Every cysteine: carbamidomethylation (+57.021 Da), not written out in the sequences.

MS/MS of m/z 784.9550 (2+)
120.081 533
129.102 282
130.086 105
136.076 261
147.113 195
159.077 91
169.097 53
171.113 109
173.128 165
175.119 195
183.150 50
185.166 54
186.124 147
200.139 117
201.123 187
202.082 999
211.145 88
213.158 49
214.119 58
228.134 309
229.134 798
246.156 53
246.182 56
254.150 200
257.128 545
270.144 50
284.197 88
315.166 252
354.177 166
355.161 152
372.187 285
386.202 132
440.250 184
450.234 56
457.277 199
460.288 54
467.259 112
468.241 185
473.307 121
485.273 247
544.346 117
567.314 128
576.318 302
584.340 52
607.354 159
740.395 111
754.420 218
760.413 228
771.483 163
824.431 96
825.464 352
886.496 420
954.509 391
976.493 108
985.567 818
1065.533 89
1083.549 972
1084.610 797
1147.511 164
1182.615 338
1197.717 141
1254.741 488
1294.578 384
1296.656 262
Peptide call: SNIGLVVDNLANIVK - 99%
Modifications: none; Chemical formula: C69H121N19O22; Calculated mass: 1567.8934 Da; Precursor mass error: +1.3 ppm; Explained intensity: 37%; Bond coverage: 10 of 14; Protein: Cytochrome b-c1 complex subunit 2, mitochondrial (UQCRC2, A0A2B4RHB4); Protein positions: 144-158; Protein's organism: Stylophora pistillata; Measured neutral mass: 1567.895 Da; Residues whose order the peaks leave open: S1-N2, D8-L10, N12-I13
Fragment assignments: 147.113 is y1 +K | 246.182 is y2 +V | 473.307 is y4 +NI | 544.346 is y5 +A | 886.496 is y8 +DNL | 985.567 is y9 +V | 1197.717 is y11 +LV | 1254.741 is y12 +G | 202.082 is b2 +SN | 315.166 is b3 +I | 372.187 is b4 +G | 485.273 is b5 +L | 584.340 is b6 +V | 129.102 is y1-H2O | 130.086 is y1-NH3 | 354.177 is b4-H2O | 355.161 is b4-NH3 | 467.259 is b5-H2O | 468.241 is b5-NH3 | 567.314 is b6-NH3 | 457.277 is a5 | 284.197 is IGL internal
Further peaks fit a co-eluting peptide: ASINVEEAFFTLAR (2+), giving 159.077 is b2 | 175.119 is y1 | 246.156 is y2 | 386.202 is b4 | 460.288 is y4 | 607.354 is y5 | 754.420 is y6 | 825.464 is y7 | 954.509 is y8 | 1083.549 is y9 | 1182.615 is y10 | 1296.656 is y11

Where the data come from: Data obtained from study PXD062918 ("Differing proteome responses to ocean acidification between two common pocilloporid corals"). The sample is from Stylophora pistillata. Conditions of this sample: material: whole body tissue; treatment: seawater pCO2 ~940 ppm; time: 62 days; medium: seawater at 28 C; method: Q Exactive HF, label-free. Enzymatic digestion was performed using trypsin. The technique used to fragment the peptides was HCD.